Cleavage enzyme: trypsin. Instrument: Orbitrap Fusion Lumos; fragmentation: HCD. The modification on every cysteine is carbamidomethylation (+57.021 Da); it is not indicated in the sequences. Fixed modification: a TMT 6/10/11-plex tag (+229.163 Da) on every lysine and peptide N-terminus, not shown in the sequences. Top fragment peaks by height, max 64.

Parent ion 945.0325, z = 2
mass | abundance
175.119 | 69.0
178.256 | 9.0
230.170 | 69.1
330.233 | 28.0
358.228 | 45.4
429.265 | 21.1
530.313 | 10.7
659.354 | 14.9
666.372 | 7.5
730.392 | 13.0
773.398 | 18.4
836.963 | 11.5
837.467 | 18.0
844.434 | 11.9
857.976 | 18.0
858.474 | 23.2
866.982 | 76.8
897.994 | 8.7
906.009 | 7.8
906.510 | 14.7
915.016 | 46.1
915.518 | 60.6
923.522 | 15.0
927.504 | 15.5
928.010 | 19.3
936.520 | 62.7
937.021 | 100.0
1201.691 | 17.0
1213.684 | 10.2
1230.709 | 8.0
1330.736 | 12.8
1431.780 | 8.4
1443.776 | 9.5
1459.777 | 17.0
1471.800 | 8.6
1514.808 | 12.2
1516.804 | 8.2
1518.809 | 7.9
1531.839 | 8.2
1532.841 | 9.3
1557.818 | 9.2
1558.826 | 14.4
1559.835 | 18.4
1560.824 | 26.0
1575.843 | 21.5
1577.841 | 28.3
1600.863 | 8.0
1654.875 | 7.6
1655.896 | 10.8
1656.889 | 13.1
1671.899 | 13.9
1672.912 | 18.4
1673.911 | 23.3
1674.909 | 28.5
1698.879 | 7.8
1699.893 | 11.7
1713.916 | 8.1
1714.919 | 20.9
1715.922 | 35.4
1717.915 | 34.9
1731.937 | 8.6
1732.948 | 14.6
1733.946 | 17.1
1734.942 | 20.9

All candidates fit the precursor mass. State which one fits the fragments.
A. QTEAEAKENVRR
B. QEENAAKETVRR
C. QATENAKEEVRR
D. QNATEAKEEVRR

Best fit: C

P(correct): 0.99
Peak annotations:
mz,ion
175.119,y1
230.170,intact tag
330.233,a1
358.228,b1
429.265,b2
530.313,b3
659.354,b4
730.392,b9++
773.398,b5
844.434,b6
857.976,b11++
858.474,b11++ iso1
936.520,precursor-NH3++
937.021,precursor-NH3++ iso1
1201.691,b7
1213.684,y8-NH3
1230.709,y8
1330.736,b8
1431.780,a9
1443.776,y10-NH3
1459.777,b9
1514.808,y11-NH3
1531.839,y11
1532.841,y11 iso1